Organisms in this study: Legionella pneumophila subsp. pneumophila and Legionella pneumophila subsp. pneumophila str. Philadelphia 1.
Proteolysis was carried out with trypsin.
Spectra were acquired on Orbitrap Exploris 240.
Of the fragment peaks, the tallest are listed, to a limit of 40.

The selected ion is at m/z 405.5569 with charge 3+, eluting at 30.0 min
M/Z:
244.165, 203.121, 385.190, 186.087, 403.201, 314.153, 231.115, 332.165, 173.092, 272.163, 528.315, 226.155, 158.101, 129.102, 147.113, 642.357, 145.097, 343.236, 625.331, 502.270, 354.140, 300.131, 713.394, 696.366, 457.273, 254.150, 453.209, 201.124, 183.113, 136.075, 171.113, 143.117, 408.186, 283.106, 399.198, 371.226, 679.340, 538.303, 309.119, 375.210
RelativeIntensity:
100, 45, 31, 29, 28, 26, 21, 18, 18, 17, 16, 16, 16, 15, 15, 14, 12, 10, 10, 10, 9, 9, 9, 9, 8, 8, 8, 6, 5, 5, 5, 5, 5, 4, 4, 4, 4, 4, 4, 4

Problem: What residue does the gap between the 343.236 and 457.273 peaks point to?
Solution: Delta = 114.037; match: asparagine (N) (residue mass 114.043).

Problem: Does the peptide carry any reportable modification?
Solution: The answer is no.

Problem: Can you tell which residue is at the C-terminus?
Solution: Lysine, written K.

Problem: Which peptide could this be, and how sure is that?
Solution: MVTAVANANVPK - 0.99

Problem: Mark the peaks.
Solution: {"y1-H2O": 129.10, "int AV-CO": 143.12, "int TA-CO": 145.10, "y1": 147.11, "int AV": 171.11, "int TA": 173.09, "int VT-H2O": 183.11, "int AN": 186.09, "int VT": 201.12, "a2": 203.12, "y2-H2O": 226.16, "b2": 231.12, "y2": 244.17, "int VTA-H2O": 254.15, "int VTA": 272.16, "int NAN": 300.13, "b3-H2O": 314.15, "b3": 332.17, "y3": 343.24, "int VTAV": 371.23, "b4-H2O": 385.19, "int NANV": 399.20, "b4": 403.20, "y4": 457.27, "b5": 502.27, "y5": 528.32, "y6-NH3": 625.33, "y6": 642.36, "y7-NH3": 696.37, "y7": 713.39}

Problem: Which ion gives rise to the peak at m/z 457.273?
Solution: At m/z 457.273 the ion is y4, which denotes the last 4 residues (NVPK), charge 1+.

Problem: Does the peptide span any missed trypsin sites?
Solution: It has none.